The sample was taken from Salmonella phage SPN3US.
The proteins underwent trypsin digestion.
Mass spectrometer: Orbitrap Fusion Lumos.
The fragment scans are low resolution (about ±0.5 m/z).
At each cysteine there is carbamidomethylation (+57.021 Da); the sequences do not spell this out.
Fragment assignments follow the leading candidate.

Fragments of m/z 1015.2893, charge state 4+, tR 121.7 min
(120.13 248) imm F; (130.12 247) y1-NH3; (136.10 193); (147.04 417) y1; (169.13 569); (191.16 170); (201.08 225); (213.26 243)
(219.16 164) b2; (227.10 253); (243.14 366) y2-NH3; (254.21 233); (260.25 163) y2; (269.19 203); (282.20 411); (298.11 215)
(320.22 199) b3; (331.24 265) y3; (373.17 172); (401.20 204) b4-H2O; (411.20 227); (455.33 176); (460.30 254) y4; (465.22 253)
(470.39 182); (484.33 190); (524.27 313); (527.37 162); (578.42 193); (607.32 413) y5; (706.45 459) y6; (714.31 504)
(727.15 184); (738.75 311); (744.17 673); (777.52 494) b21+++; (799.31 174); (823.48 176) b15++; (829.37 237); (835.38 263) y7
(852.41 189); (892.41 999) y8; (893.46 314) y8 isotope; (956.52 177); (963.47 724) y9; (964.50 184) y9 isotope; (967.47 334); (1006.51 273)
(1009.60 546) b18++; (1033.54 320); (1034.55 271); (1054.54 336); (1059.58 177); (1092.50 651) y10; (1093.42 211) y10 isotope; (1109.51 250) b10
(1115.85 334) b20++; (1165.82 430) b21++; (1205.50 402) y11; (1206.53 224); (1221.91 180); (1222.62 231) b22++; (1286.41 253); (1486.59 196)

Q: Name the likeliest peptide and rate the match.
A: SMTVTTM[+15.9949]GQRPTKPLPFQVNVIEPAILEAGEVFEAIK (prob. 99%)

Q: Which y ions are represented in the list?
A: y1, y2, y3, y4, y5, y6, y7, y8, y9, y10 and y11.

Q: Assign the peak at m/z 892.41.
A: The peak at m/z 892.41 is the ion y8, which here means the last 8 residues (GEVFEAIK), charge 1+.

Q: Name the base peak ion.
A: It is y8 at m/z 892.41: the last 8 residues (GEVFEAIK), charge 1+.

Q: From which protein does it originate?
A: Uncharacterized protein (SPN3US_0263, G5DF06), residues 105 to 141.